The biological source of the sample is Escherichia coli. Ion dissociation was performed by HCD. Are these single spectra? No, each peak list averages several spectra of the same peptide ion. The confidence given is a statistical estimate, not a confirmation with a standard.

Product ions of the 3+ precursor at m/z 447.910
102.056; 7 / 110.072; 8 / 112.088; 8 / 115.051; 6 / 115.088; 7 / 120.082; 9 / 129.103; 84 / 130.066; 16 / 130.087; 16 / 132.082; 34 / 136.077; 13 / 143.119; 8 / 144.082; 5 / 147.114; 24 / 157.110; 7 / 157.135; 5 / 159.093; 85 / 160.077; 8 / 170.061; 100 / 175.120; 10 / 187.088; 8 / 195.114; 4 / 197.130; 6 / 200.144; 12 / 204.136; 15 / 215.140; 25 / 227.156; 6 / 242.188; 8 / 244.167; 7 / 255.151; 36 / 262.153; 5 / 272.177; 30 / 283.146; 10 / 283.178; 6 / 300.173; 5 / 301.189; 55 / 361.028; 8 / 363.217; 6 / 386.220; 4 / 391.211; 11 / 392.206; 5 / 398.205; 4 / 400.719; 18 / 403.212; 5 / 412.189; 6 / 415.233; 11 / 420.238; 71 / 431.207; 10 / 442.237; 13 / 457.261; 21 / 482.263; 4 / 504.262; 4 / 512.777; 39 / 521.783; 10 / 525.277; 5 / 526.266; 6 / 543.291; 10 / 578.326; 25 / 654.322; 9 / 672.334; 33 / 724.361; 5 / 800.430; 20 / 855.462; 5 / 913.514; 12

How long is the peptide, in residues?
It has 11 residues.

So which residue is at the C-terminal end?
Residue: lysine (K).

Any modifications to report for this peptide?
The answer is no.

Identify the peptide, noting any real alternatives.
WLELKEQNPGK (prob. 0.99)

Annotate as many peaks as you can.
m/z 159.093: imm. W
m/z 129.103: y1-H2O
m/z 301.189: y3
m/z 672.334: y6
m/z 272.177: a2
m/z 578.326: y10(2+)
m/z 147.114: y1
m/z 457.261: y8(2+)
m/z 800.430: y7
m/z 400.719: y7(2+)
m/z 130.087: y1-NH3
m/z 204.136: y2
m/z 442.237: precursor-NH3(3+)
m/z 913.514: y8
m/z 415.233: y4
m/z 521.783: y9(2+)
m/z 543.291: y5
m/z 654.322: y6-H2O
m/z 242.188: internal-LK
m/z 102.056: imm. E
m/z 526.266: y5-NH3
m/z 283.178: y3-H2O
m/z 300.173: b2
m/z 392.206: y7-NH3(2+)
m/z 398.205: y4-NH3